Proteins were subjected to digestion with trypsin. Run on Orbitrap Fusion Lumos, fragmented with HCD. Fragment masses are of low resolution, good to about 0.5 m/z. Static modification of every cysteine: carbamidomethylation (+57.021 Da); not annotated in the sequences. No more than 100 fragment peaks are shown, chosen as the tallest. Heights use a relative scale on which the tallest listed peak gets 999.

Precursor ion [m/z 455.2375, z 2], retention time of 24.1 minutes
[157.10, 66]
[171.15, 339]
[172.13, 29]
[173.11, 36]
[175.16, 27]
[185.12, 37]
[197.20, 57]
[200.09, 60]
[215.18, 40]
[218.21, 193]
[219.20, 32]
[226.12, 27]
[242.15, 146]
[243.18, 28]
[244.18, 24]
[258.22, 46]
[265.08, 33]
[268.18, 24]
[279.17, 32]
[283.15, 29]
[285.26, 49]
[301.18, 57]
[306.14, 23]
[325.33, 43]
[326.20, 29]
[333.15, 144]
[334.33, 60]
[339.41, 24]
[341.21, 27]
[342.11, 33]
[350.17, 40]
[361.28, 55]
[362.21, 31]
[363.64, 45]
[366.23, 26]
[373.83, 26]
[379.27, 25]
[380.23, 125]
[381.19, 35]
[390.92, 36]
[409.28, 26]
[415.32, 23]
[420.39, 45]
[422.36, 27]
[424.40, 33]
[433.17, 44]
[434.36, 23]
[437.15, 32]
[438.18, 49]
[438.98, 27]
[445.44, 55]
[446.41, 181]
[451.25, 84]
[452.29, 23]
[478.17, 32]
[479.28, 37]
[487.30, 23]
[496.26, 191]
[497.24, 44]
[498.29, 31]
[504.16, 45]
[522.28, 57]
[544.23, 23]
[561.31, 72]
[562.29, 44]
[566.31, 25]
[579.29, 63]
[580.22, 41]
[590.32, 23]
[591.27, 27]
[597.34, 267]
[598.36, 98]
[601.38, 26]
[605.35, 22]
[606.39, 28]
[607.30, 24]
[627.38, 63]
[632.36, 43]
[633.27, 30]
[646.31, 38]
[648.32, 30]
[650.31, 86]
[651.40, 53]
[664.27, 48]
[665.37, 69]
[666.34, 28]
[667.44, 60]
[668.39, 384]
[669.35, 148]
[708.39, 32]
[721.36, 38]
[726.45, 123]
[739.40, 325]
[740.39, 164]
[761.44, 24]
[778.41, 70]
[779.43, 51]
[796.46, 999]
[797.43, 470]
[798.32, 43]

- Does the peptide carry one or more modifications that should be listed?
  The answer is no.

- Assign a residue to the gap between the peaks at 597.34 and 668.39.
  The gap comes to 71.05. The residue that fits is alanine (A), residue mass 71.04.

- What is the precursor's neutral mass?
  From (m/z − 1.00728) × 2 we get 908.460 Da.

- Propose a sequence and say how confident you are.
  LGAATYDAK
Confidence in the match: 99%

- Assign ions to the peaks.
  * 171.15 = b_2
* 218.21 = y_2
* 242.15 = b_3
* 333.15 = y_3
* 446.41 = p-H2O 2+
* 479.28 = y_4-NH3
* 496.26 = y_4
* 497.24 = y_4 iso1
* 579.29 = y_5-H2O
* 597.34 = y_5
* 598.36 = y_5 iso1
* 650.31 = y_6-H2O
* 668.39 = y_6
* 669.35 = y_6 iso1
* 721.36 = y_7-H2O
* 739.40 = y_7
* 740.39 = y_7 iso1
* 778.41 = y_8-H2O
* 796.46 = y_8
* 797.43 = y_8 iso1

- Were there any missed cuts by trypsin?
  No missed sites.

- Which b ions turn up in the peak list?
  b2 and b3.

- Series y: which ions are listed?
  y2, y3, y4, y5, y6, y7 and y8.